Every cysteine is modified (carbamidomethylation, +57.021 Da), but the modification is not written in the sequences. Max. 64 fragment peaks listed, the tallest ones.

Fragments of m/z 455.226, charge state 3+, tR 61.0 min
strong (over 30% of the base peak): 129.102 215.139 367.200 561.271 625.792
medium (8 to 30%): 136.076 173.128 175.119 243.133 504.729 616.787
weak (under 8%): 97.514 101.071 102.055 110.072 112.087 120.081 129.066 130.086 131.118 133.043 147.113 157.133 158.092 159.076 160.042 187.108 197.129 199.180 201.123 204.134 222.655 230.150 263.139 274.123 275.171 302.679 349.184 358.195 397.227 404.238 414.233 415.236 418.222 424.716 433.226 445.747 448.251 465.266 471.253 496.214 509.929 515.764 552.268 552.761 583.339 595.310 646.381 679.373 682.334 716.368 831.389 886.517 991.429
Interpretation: LELCDERVSSR
Confidence: 0.99
PTMs: only the fixed ones; Molecular formula: C54H94N18O21S; Calculated monoisotopic mass: 1362.6562 Da; Intensity explained: 67%; Bonds covered: 9 of 10; Protein match: Cytochrome b-c1 complex subunit 6, mitochondrial (UQCRH, P07919); Residues: 50-60; Residues the ladder does not order: none
Peak assignments: 561.271: y9^2, 625.792: y10^2, 367.200: y6^2, 215.139: a2, 504.729: y8^2, 243.133: b2, 616.787: y10-H2O^2, 175.119: y1, 102.055: Imm-E, 424.716: y7^2, 302.679: y5^2, 831.389: y7-NH3, 187.108: int. VS, 133.043: Imm-C(cam), 496.214: y8-NH3^2, 991.429: y8-NH3, 112.087: Imm-R-NH3, 552.761: y9-NH3^2, 349.184: y3, 358.195: y6-H2O^2, 552.268: y9-H2O^2, 716.368: y6-NH3, 448.251: y4, 274.123: int. LC, 158.092: y1-NH3, 682.334: precursor^2

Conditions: Species in the dataset: Homo sapiens and Mus musculus. Protease for the digest: trypsin. The data come from Q Exactive.